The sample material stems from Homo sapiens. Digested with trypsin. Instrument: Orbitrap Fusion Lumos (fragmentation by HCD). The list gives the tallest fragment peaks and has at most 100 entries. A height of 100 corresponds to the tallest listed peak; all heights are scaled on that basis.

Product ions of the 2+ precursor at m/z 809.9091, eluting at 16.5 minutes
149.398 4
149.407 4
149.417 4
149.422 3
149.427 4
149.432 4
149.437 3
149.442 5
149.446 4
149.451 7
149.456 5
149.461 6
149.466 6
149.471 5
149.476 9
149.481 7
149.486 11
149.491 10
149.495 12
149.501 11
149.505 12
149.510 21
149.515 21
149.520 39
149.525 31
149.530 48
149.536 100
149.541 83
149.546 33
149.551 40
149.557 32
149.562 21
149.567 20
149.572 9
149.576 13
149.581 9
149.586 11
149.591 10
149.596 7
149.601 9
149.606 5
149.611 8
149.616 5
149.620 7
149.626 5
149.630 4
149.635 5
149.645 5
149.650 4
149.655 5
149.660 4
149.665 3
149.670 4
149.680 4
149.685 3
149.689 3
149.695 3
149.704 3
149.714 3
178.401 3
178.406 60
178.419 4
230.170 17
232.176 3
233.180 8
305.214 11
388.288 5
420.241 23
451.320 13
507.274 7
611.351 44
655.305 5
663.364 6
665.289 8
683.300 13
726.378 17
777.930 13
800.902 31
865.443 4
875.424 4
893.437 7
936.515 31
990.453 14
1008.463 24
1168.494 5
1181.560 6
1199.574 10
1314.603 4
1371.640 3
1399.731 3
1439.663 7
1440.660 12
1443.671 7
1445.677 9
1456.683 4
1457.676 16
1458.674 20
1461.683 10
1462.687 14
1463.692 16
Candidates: no peptide assigned
Measured neutral mass: 1617.804 Da